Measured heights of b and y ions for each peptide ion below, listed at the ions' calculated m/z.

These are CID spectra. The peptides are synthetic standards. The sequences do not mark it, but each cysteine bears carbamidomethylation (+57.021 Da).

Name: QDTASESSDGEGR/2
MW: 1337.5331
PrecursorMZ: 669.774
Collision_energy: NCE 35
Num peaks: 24
232.1404 21 y2
244.0928 3 b2
354.1514 5 y7++
361.1830 2 y3
416.1776 5 b4
418.2045 39 y4
462.1887 6 y9++
497.7072 2 y10++
503.2096 2 b5
533.2314 31 y5
548.2311 11 y11++
605.7446 16 y12++
620.2634 83 y6
632.2522 23 b6
707.2955 100 y7
719.2842 3 b7
806.3163 3 b8
836.3381 65 y8
921.3432 13 b9
923.3701 67 y9
994.4072 20 y10
1095.4548 27 y11
1107.4072 6 b11
1210.4818 8 y12

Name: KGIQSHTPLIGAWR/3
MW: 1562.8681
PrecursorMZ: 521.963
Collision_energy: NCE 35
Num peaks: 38
175.1190 2 y1
181.1028 1 y2++
186.1237 1 b2
216.6213 1 y3++
245.1321 1 y4++
299.2078 1 b3
301.6741 1 y5++
326.1823 7 b6++
361.1983 2 y2
376.7061 50 b7++
406.7425 100 y7++
425.2325 2 b8++
427.2664 2 b4
432.2354 4 y3
457.2664 17 y8++
481.7745 20 b9++
489.2568 38 y4
514.2984 1 b5
538.3166 28 b10++
566.8273 5 b11++
569.3118 1 y10++
602.3409 37 y5
602.3458 37 b12++
633.3411 2 y11++
651.3573 14 b6
689.8831 4 y12++
695.3855 1 b13++
715.4250 5 y6
718.3939 40 y13++
752.4050 48 b7
812.4777 45 y7
849.4577 1 b8
913.5254 2 y8
962.5418 1 b9
1050.5844 1 y9
1075.6259 1 b10
1137.6163 1 y10
1265.6749 1 y11

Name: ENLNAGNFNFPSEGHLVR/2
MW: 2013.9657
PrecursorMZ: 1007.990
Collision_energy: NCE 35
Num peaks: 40
357.1768 1 b3
387.2714 3 y3
471.2198 1 b4
521.2775 1 y9++
524.3303 11 y4
542.2569 2 b5
578.2989 1 y10++
581.3518 17 y5
599.2784 1 b6
708.8546 1 y12++
710.3944 5 y6
713.3213 2 b7
737.3653 3 y13++
772.8839 4 y14++
797.4265 5 y7
829.9053 10 y15++
860.3897 3 b8
871.4001 1 b16++
886.4474 5 y16++
894.4792 100 y8
920.9343 1 b17++
943.4688 6 y17++
974.4326 4 b9
1041.5476 26 y9
1121.5011 9 b10
1155.5906 22 y10
1218.5538 1 b11
1302.6589 13 y11
1305.5858 1 b12
1416.7019 7 y12
1434.6284 1 b13
1473.7234 16 y13
1491.6499 1 b14
1544.7605 7 y14
1628.7089 2 b15
1658.8033 2 y15
1741.7928 1 b16
1771.8875 1 y16
1840.8613 5 b17
1885.9304 1 y17

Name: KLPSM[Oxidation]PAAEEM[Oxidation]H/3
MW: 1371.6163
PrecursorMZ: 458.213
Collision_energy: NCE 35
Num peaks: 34
152.0597 1 y2++
156.0768 1 y1
170.1232 1 b3++
213.6392 1 b4++
242.1863 4 b2
281.1023 1 y4++
287.1569 7 b5++
303.1122 2 y2
316.6208 5 y5++
335.6833 15 b6++
339.2391 5 b3
352.1394 1 y6++
371.2018 100 b7++
400.6658 46 y7++
406.7204 22 b8++
426.2711 2 b4
432.1548 7 y3
471.2417 4 b9++
474.1835 1 y8++
517.6995 1 y9++
535.7630 2 b10++
561.1973 23 y4
566.2259 13 y10++
573.3065 30 b5
609.2807 1 b11++
622.7679 3 y11++
632.2344 86 y5
670.3593 1 b6
703.2715 2 y6
741.3964 3 b7
800.3243 14 y7
812.4335 1 b8
941.4761 1 b9
947.3597 1 y8

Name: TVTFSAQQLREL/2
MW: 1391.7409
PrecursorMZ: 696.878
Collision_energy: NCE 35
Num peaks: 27
201.1234 1 b2
261.1445 5 y2
302.1711 4 b3
393.7271 1 y6++
417.2456 47 y3
429.2456 1 y7++
449.2395 2 b4
472.7616 1 y8++
530.3297 26 y4
536.2715 4 b5
546.2958 3 y9++
566.8091 16 b10++
596.8196 43 y10++
607.3086 4 b6
631.3304 100 b11++
646.3539 2 y11++
658.3882 18 y5
735.3672 5 b7
786.4468 17 y6
857.4839 14 y7
863.4258 12 b8
944.5160 27 y8
976.5098 22 b9
1091.5844 12 y9
1132.6110 34 b10
1192.6321 16 y10
1261.6536 4 b11

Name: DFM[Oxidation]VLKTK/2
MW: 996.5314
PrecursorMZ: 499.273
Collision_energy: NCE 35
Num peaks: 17
147.1128 2 y1
245.1734 1 y4++
248.1605 13 y2
263.1026 10 b2
368.2253 19 y6++
376.2554 17 y3
410.1380 41 b3
426.2202 2 b7++
441.7595 100 y7++
489.3395 32 y4
509.2065 12 b4
588.4079 37 y5
622.2905 13 b5
735.4433 30 y6
750.3855 1 b6
851.4332 10 b7
882.5117 1 y7

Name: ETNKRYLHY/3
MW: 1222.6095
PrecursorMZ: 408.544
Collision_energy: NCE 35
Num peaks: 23
160.0737 1 y2++
182.0812 48 y1
216.6157 1 y3++
231.0975 1 b2
298.1474 1 y4++
315.1719 1 b5++
319.1401 3 y2
345.1405 1 b3
376.1979 10 y5++
396.7036 62 b6++
432.2242 2 y3
440.2454 5 y6++
453.2456 3 b7++
473.2354 1 b4
497.2669 5 y7++
521.7751 100 b8++
547.7907 1 y8++
595.2875 7 y4
629.3365 1 b5
751.3886 1 y5
792.3999 1 b6
879.4835 1 y6
905.4839 1 b7

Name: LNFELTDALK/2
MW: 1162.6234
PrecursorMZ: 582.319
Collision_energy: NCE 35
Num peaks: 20
228.1343 30 b2
260.1969 2 y2
274.1579 1 y5++
331.2340 5 y3
375.2027 13 b3
395.2213 1 y7++
446.2609 12 y4
468.7555 12 y8++
504.2453 12 b4
525.7769 5 y9++
547.3086 34 y5
617.3293 7 b5
660.3926 50 y6
718.3770 3 b6
789.4352 39 y7
833.4039 3 b7
904.4411 2 b8
936.5037 100 y8
1017.5251 7 b9
1050.5466 7 y9